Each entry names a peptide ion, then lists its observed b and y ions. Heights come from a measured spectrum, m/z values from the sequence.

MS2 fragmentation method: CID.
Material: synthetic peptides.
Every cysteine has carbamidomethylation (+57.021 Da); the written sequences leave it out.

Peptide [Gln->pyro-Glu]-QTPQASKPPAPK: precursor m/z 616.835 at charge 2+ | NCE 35
244.17, 15 y2
315.20, 2 y3
398.24, 1 y8^2+
412.26, 4 y4
438.20, 18 b4
462.27, 3 y9^2+
509.31, 93 y5
510.80, 100 y10^2+
561.32, 2 y11^2+
596.27, 12 b6
637.40, 25 y6
724.36, 50 b7
795.47, 37 y8
821.42, 2 b8
923.53, 4 y9
989.51, 23 b10

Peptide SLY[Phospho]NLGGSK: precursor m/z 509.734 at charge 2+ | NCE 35
201.12, 13 b2
234.14, 1 y2
291.17, 5 y3
348.19, 18 y4
444.15, 7 b3
461.27, 6 y5
466.22, 14 y8^2+
558.20, 3 b4
575.31, 13 y6
671.28, 6 b5
728.30, 2 b6
818.34, 100 y7
872.35, 1 b8

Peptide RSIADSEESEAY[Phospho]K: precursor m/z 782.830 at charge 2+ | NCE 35
244.14, 2 b2
357.22, 6 b3
390.14, 29 y2
428.26, 11 b4
461.18, 33 y3
488.22, 2 b9^2+
543.29, 100 b5
552.74, 1 b10^2+
588.26, 3 b11^2+
590.22, 3 y4
604.72, 6 y10^2+
630.32, 7 b6
677.25, 42 y5
704.78, 1 y12^2+
709.78, 2 b12^2+
759.36, 31 b7
806.30, 6 y6
888.41, 47 b8
935.34, 2 y7
975.44, 16 b9
1022.37, 87 y8
1104.48, 55 b10
1137.40, 10 y9
1175.52, 50 b11
1208.44, 11 y10
1321.52, 6 y11
1408.55, 4 y12
1418.55, 23 b12

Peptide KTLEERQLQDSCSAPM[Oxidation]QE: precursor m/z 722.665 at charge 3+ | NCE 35
276.12, 2 y2
499.79, 1 b8^2+
520.21, 25 y4
563.81, 4 b9^2+
591.24, 2 y5
621.33, 1 b10^2+
664.84, 2 b11^2+
744.86, 3 b12^2+
788.38, 6 b13^2+
823.89, 100 b14^2+
872.42, 3 b15^2+
945.94, 28 b16^2+
1009.97, 12 b17^2+

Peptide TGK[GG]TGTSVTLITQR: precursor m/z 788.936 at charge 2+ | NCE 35
303.18, 5 y2
374.19, 4 b7^2+
401.21, 30 b3
404.23, 67 y3
415.76, 4 y7^2+
423.72, 3 b8^2+
459.27, 4 y8^2+
474.24, 1 b9^2+
502.26, 23 b4
509.80, 3 y9^2+
517.31, 40 y4
530.79, 2 b10^2+
538.31, 3 y10^2+
559.28, 16 b5
587.33, 5 b11^2+
630.39, 21 y5
660.33, 30 b6
701.88, 8 b13^2+
709.90, 42 y12^2+
731.44, 100 y6
738.41, 8 y13^2+
747.36, 21 b7
830.51, 21 y7
846.43, 28 b8
917.54, 34 y8
947.48, 15 b9
1018.59, 18 y9
1060.56, 21 b10
1075.61, 54 y10
1173.65, 59 b11
1176.66, 54 y11
1274.70, 6 b12
1402.75, 9 b13

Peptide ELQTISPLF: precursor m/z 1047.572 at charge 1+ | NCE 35
371.19, 7 b3
376.22, 16 y3
463.26, 75 y4
472.24, 10 b4
576.34, 5 y5
585.32, 56 b5
672.36, 100 b6
677.39, 12 y6
769.41, 8 b7
805.45, 16 y7
882.49, 63 b8

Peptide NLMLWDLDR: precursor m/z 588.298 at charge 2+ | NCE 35
175.12, 2 y1
228.13, 25 b2
290.15, 8 y2
359.17, 57 b3
403.23, 7 y3
472.26, 50 b4
474.73, 6 y7^2+
518.26, 35 y4
531.28, 12 y8^2+
658.34, 16 b5
704.34, 100 y5
773.37, 6 b6
817.42, 97 y6
886.45, 8 b7
948.46, 97 y7
1001.48, 6 b8
1061.54, 2 y8